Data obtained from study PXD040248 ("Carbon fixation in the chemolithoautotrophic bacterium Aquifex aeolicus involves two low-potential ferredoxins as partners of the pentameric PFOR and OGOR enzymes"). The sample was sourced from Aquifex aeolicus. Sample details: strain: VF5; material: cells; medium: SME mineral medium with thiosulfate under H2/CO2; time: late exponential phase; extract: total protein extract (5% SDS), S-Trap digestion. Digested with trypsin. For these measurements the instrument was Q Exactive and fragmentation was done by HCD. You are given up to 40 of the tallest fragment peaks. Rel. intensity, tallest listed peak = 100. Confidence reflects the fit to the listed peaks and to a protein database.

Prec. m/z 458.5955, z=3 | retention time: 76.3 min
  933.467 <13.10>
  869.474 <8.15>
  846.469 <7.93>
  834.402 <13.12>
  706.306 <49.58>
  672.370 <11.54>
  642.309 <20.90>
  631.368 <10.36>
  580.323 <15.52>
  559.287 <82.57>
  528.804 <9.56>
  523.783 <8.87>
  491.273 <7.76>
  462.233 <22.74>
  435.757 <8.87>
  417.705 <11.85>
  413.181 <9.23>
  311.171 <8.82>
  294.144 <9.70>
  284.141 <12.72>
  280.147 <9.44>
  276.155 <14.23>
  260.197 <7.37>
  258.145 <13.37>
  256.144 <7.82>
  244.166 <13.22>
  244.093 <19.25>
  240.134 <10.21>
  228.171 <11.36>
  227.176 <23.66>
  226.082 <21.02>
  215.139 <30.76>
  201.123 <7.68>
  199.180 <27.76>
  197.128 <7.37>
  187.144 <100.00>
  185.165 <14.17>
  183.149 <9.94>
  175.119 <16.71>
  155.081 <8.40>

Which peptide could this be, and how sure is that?
1. TLIIVKPDAM[Oxidation]EK [very high]

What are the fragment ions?
276.155: y2
706.306: y6
834.402: y7
417.705: y7++
933.467: y8
523.783: y9++
580.323: y10++
215.139: b2
258.145: y2-H2O
642.309: y6-CH4SO
869.474: y8-CH4SO
197.128: b2-H2O
187.144: a2

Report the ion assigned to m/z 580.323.
Peak m/z 580.323 -> y10++: the last 10 residues (IIVKPDAMEK), charge 2+.

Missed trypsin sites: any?
None.

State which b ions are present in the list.
b2.